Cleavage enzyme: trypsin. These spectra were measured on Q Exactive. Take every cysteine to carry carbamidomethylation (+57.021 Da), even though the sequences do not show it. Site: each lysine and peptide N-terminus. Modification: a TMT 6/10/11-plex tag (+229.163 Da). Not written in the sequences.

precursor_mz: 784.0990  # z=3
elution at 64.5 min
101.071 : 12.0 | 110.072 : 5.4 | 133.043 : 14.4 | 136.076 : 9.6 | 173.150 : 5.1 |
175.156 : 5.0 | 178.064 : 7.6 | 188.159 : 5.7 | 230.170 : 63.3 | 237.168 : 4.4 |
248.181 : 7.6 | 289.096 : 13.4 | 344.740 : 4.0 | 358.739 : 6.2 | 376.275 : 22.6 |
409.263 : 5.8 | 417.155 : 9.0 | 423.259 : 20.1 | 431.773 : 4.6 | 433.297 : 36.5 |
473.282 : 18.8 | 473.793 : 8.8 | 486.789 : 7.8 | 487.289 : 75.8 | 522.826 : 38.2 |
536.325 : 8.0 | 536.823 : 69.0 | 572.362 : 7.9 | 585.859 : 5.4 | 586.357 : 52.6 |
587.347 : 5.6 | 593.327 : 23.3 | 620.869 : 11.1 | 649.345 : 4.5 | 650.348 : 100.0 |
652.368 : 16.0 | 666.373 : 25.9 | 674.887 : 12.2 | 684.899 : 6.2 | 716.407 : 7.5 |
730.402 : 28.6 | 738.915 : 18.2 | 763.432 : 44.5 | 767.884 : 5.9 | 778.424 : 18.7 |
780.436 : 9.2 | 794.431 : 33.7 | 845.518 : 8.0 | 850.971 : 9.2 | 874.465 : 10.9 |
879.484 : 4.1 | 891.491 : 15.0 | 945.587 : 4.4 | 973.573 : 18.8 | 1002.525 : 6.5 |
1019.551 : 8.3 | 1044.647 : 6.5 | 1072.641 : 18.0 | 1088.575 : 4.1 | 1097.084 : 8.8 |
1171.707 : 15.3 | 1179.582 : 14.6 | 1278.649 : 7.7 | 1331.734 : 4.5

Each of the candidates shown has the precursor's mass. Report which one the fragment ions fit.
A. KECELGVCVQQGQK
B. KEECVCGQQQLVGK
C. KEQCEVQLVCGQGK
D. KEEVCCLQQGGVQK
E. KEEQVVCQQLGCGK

E, i.e. KEEQVVCQQLGCGK. The b and y ion matches total 2 for A, 5 for B, 3 for C, 6 for D and 24 for E.

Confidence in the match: very strong
Fragment ions: y_4 = 650.348 | b_4++ = 487.289 | b_5++ = 536.823 | intact tag = 230.170 | b_6++ = 586.357 | y_5 = 763.432 | y_2 = 433.297 | b_9++ = 794.431 | b_8++ = 730.402 | b_7++ = 666.373 | y_3 = 593.327 | y_1 = 376.275 | b_3++ = 423.259 | b_4 = 973.573 | precursor-NH3+++ = 778.424 | b_5 = 1072.641 | b_6 = 1171.707 | y_6 = 891.491 | y_8 = 1179.582 | imm C(cam) = 133.043 | internal CQ = 289.096 | imm Q = 101.071 | y_6-NH3 = 874.465 | b_10++ = 850.971 | internal CQQ = 417.155 | y_7 = 1019.551 | b_3 = 845.518 | y_9 = 1278.649 | y_7-NH3 = 1002.525 | a_5 = 1044.647 | b_2++ = 358.739 | b_7 = 1331.734 | b_11++ = 879.484